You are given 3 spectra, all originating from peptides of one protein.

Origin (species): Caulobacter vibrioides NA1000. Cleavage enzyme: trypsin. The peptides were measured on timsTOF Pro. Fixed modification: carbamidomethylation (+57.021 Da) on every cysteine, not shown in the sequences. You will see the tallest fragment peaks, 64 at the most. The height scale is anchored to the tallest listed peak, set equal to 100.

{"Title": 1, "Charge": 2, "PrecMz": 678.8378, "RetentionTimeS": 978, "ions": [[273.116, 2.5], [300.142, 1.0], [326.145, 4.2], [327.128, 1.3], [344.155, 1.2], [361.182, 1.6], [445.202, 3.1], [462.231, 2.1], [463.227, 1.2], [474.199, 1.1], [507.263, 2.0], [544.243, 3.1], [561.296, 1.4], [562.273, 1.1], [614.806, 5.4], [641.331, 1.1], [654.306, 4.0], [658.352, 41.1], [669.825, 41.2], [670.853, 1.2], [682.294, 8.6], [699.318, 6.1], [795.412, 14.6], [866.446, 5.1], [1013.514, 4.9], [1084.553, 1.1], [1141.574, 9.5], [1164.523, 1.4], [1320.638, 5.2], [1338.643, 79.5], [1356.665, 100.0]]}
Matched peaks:
y3	361.18
y4	462.23
y5	561.30
y6	658.35
y7	795.41
y8	866.45
y9	1013.51
y9 2+	507.26
y10	1084.55
y11	1141.57
y12 2+	614.81
b3	273.12
b4	344.16
b7	699.32
y4-NH3	445.20
y6-NH3	641.33
b4-H2O	326.15
b4-NH3	327.13
b5-NH3	474.20
b7-NH3	682.29
precursor-H2O 2+	669.83
precursor	1356.67
Possible identities: {"QSGAFAHPVTADR": 0.99}

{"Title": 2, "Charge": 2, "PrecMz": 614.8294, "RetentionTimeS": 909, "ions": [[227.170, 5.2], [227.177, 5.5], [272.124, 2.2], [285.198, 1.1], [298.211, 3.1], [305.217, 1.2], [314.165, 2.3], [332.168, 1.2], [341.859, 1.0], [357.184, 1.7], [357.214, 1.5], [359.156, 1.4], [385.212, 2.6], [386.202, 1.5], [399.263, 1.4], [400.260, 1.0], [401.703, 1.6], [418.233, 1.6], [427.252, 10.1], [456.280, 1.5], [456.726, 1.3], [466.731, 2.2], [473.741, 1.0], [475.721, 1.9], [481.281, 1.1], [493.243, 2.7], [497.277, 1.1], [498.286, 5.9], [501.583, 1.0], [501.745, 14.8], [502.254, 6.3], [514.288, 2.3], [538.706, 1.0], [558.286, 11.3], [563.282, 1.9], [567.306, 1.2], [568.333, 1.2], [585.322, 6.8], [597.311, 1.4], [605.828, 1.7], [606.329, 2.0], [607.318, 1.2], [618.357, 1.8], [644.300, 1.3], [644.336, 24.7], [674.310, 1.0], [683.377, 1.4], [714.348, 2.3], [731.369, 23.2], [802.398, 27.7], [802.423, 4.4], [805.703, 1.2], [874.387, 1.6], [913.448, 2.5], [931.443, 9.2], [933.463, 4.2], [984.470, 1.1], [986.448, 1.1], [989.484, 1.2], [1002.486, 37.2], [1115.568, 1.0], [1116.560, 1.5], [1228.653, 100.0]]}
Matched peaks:
y3	418.23
y5	644.34
y6	731.37
y7	802.40
y7 2+	401.70
y8	931.44
y9	1002.49
y9 2+	501.75
y10	1115.57
y10 2+	558.29
b2	227.18
b3	298.21
b4	427.25
b5	498.29
b6	585.32
y6-NH3	714.35
y6-H2O 2+	357.18
y8-H2O	913.45
y9-H2O	984.47
b6-H2O	567.31
precursor-H2O 2+	605.83
precursor	1228.65
int(AEA)	272.12
int(AEAS)	359.16
precursor-H2O 2+ iso1	606.33
Possible identities: {"LLAEASPEDRK": 0.99}

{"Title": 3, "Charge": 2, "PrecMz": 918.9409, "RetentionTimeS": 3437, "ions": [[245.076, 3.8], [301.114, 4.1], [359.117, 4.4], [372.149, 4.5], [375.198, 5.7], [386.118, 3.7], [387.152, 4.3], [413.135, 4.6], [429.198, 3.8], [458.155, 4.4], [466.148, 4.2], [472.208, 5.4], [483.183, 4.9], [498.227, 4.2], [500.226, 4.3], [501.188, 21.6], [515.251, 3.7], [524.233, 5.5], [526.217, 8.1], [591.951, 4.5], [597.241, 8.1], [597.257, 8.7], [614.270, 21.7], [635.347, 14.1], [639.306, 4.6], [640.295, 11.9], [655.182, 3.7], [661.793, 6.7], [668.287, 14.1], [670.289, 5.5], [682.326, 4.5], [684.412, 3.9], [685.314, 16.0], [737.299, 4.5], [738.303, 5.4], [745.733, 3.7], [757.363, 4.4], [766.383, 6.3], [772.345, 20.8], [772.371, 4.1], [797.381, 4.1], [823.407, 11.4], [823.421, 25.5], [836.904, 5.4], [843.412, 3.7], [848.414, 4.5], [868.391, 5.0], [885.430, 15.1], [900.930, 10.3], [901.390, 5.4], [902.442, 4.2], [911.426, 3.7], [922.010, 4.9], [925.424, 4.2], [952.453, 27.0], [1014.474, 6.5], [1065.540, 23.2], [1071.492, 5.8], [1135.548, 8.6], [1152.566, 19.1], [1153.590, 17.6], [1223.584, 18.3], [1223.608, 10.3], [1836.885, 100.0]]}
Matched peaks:
y3	375.20
y5	635.35
y6	766.38
y7	823.41
y8	952.45
y9	1065.54
y10	1152.57
y11	1223.61
b4	372.15
b5	501.19
b6	614.27
b7	685.31
b8	772.35
b9	885.43
b10	1014.47
b11	1071.49
y10-NH3	1135.55
b5-H2O	483.18
b6-NH3	597.26
b7-NH3	668.29
b9-NH3	868.39
precursor	1836.89
int(DE)	245.08
int(AND)	301.11
int(NDE)	359.12
int(DELA)	429.20
Possible identities: {"AANDELASLEGMFLEAR": 0.99}

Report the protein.
Oligoendopeptidase F (CCNA_03422, A0A0H3CEW3).

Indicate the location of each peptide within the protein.
AANDELASLEGMFLEAR (36-52), QSGAFAHPVTADR (358-370), LLAEASPEDRK (431-441).

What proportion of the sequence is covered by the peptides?
41 out of 596 residues (7%).